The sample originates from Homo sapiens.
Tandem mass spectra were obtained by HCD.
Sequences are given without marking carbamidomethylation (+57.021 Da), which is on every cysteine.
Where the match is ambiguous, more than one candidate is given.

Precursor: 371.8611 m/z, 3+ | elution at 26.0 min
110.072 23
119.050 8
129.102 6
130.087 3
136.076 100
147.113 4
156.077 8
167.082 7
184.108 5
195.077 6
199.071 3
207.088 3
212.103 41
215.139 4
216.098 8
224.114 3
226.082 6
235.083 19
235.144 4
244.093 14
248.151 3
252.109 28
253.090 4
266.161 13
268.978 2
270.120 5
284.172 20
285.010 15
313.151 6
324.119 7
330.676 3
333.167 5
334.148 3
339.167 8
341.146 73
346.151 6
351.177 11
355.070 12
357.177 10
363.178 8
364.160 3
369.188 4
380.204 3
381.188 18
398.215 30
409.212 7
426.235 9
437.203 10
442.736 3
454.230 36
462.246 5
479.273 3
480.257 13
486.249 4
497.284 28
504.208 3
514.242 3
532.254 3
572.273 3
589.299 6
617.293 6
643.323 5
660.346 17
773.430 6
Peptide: PNELYVNHK, almost certain
Elemental formula: C50H76N14O15
Calculated mass: 1112.5615 Da
Bond coverage: 7 of 8
Peak annotations: 110.072 = immonium H, 129.102 = y(1)-H2O, 130.087 = y(1)-NH3, 136.076 = immonium Y, 147.113 = y(1), 184.108 = a(2), 195.077 = b(2)-NH3, 212.103 = b(2), 216.098 = int(NE-CO), 224.114 = int(NH-CO), 226.082 = int(NE-H2O), 244.093 = int(NE), 252.109 = int(NH), 266.161 = y(2)-H2O, 284.172 = y(2), 313.151 = a(3), 324.119 = b(3)-NH3, 330.676 = y(5)^2, 339.167 = int(NEL-H2O), 341.146 = b(3), 351.177 = int(VNH), 357.177 = int(NEL), 380.204 = y(3)-H2O, 381.188 = y(3)-NH3, 398.215 = y(3), 426.235 = a(4), 437.203 = b(4)-NH3, 442.736 = y(7)-H2O^2, 454.230 = b(4), 479.273 = y(4)-H2O, 480.257 = y(4)-NH3, 497.284 = y(4), 514.242 = int(YVNH), 589.299 = a(5), 617.293 = b(5), 643.323 = y(5)-NH3, 660.346 = y(5), 773.430 = y(6)